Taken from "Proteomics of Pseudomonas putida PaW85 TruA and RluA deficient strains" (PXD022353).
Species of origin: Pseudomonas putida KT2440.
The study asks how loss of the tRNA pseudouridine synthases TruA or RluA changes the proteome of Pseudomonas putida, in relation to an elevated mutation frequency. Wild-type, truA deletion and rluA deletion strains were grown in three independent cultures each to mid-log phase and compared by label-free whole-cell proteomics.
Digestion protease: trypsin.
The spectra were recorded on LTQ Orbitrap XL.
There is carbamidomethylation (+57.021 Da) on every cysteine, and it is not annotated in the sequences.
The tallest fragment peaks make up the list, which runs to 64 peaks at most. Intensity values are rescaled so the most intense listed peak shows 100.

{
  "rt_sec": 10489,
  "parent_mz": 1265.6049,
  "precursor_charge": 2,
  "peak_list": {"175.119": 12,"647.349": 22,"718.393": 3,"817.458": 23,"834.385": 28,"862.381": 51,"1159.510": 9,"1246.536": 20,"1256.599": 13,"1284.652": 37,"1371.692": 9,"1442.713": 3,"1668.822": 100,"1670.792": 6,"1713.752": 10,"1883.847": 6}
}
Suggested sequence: SAFSFQGHPEASPGPTDVAPLFDR
Match confidence: 0.90
Mods: none
Calculated monoisotopic mass: 2529.1925 Da
Intensity explained: 98%
Bond coverage: 8 of 23
Protein: Carbamoyl phosphate synthase small chain (carA, Q88DU5)
Protein's organism: Pseudomonas putida
Order not shown by the fragments: S1-H8, P9-E10, P13-D17, P20-D23
Annotation: 1668.822 = y16; 862.381 = b8; 1284.652 = y12; 834.385 = a8; 817.458 = y7; 647.349 = y5; 1246.536 = b12; 1256.599 = parent-H2O++; 175.119 = y1; 1713.752 = b17; 1371.692 = y13; 1159.510 = b11; 1883.847 = b19; 1442.713 = y14; 718.393 = y6